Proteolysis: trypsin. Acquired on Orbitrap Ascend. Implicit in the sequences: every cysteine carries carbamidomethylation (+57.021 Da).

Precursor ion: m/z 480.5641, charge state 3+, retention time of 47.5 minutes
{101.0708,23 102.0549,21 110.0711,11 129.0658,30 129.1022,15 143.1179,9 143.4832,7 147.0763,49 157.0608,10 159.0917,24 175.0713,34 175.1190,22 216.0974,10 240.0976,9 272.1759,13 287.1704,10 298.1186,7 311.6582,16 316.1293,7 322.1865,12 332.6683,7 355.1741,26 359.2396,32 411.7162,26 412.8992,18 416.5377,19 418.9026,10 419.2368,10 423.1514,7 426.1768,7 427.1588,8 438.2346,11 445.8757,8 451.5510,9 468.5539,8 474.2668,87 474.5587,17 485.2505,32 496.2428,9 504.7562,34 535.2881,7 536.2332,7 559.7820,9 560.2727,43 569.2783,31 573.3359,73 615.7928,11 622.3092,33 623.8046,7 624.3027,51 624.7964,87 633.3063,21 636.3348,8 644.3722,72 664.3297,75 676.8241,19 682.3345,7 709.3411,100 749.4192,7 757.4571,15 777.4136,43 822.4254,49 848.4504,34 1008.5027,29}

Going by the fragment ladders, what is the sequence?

The precursor ion (m/z 480.5641, charge 3+) has a neutral mass of 1438.670 Da.

Beginning at water plus a proton (19.018), read the y ions from the C-terminus:
y1 175.1190: +156.1012 = R
y2 322.1865: +147.0675 = F
y3 485.2505: +163.0640 = Y
y4 622.3092: +137.0587 = H
y5 709.3411: +87.0319 = S
y6 822.4254: +113.0843 = L/I
y7 1008.5027: +186.0773 = W
Taking the last y ion from MH+ leaves 431.18 = an open gap

Together the steps give [gap 431.18]WLSHYFR, with each open stretch written as its mass. Each L may be isoleucine.

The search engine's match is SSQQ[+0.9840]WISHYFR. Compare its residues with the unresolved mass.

431.18 Da is SSQQ[+0.9840], whose residues add up to 431.165.
The whole peptide comes to 1438.663 Da, against 1438.670 measured.

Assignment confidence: high, 90%
Alternative assignments: SSQ[+0.9840]QWISHYFR [very low, 5%]
Peaks accounted for for the leading candidate: 175.1190 -> y1, 322.1865 -> y2, 485.2505 -> y3, 622.3092 -> y4, 311.6582 -> y4²⁺, 709.3411 -> y5, 355.1741 -> y5²⁺, 822.4254 -> y6, 411.7162 -> y6²⁺, 1008.5027 -> y7, 504.7562 -> y7²⁺, 569.2783 -> y8²⁺, 633.3063 -> y9²⁺, 676.8241 -> y10²⁺, 451.5510 -> y10³⁺, 175.0713 -> b2, 496.2428 -> y7-NH3²⁺, 560.2727 -> y8-H2O²⁺, 624.3027 -> y9-H2O²⁺, 624.7964 -> y9-NH3²⁺, 157.0608 -> b2-H2O, 147.0763 -> a2, 474.5587 -> prec-H2O³⁺, 216.0974 -> internal SQ, 316.1293 -> internal Q[+0.9840]W, 101.0708 -> imm Q, 110.0711 -> imm H, 159.0917 -> imm W